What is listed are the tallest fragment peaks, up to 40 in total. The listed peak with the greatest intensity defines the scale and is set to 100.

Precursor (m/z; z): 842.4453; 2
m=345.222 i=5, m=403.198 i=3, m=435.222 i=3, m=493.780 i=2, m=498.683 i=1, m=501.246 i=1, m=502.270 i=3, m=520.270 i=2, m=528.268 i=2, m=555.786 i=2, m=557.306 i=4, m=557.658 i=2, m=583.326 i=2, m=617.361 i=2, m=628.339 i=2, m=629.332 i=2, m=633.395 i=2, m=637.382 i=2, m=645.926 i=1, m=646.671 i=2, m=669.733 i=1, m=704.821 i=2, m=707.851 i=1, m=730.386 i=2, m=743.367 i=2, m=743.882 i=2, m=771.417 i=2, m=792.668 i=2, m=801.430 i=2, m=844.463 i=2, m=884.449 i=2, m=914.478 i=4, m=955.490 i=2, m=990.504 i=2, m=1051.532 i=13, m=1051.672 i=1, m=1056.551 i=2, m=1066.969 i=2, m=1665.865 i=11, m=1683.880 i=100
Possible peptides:
1) VVASYIHNATAPDLGR: high, 99%
Modifications: none; Formula: C74H118N22O23; Matched intensity: 23%; Backbone bonds with an ion: 10 of 15; Measured neutral mass: 1682.876 Da; Stretches of unproven order: S4-Y5, P12-D13, L14-R16
Interpreted peaks: y3 at 345.222, y5 at 557.306, y6 at 628.339, y9 at 914.478, y10 at 1051.532, y13++ at 707.851, y14++ at 743.367, b5 at 520.270, b8 at 884.449, b9 at 955.490, b10 at 1056.551, b5-H2O at 502.270, b11-NH3++ at 555.786, int(ASYI) at 435.222

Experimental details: The material is from Caulobacter vibrioides NA1000. The enzyme used for digestion was trypsin. Acquired on timsTOF Pro.